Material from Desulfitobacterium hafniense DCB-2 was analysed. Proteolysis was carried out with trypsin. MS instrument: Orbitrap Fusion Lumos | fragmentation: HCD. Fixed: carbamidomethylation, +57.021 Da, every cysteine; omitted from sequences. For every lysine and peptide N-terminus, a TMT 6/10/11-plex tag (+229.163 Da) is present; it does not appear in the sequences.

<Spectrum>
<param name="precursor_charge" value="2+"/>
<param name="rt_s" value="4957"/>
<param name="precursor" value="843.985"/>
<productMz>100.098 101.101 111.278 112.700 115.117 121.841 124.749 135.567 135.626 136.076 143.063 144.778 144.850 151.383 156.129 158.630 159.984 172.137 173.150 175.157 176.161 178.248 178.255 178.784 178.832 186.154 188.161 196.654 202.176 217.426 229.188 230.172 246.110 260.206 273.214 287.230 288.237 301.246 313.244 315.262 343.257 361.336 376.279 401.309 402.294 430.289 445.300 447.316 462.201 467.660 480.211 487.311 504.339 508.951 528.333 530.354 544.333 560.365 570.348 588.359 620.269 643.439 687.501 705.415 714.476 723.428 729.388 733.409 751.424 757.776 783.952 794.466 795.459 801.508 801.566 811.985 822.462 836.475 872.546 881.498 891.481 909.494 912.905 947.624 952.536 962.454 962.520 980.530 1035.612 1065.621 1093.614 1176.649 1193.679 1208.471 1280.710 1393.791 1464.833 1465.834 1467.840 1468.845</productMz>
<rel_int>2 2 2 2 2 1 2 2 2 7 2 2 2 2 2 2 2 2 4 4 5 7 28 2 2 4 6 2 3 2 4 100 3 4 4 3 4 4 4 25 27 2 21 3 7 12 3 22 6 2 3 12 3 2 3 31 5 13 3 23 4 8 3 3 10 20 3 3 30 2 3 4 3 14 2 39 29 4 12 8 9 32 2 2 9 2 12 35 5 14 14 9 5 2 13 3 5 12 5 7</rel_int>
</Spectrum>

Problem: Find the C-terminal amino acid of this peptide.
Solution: Lysine, K.

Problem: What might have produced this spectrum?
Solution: ISGTYASAIM(ox)AK, probability 0.99

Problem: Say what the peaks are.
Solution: 136.076: imm. Y, 230.172: cleaved tag, 246.110: internal-SGT, 315.262: a1, 343.257: b1, 376.279: y1, 402.294: a2, 430.289: b2, 447.316: y2, 487.311: b3, 530.354: y3-CH4SO, 560.365: a4, 570.348: b4-H2O, 588.359: b4, 643.439: y4-CH4SO, 714.476: y5-CH4SO, 723.428: a5, 733.409: b5-H2O, 751.424: b5, 794.466: a6, 801.508: y6-CH4SO, 811.985: precursor-CH4SO^2+, 822.462: b6, 872.546: y7-CH4SO, 881.498: a7, 891.481: b7-H2O, 909.494: b7, 952.536: a8, 962.520: b8-H2O, 980.530: b8, 1035.612: y8-CH4SO, 1065.621: a9, 1093.614: b9, 1176.649: b10-CH4SO, 1193.679: y10-CH4SO, 1280.710: y11-CH4SO

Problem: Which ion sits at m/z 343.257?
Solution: Peak at m/z 343.257, assigned b1: the first residue (I), charge 1+.

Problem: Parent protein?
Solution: DegV family protein (Dhaf_2801, B8FXA6), residues 93 to 104.

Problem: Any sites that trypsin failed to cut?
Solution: No.

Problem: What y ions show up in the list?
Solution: y1 and y2.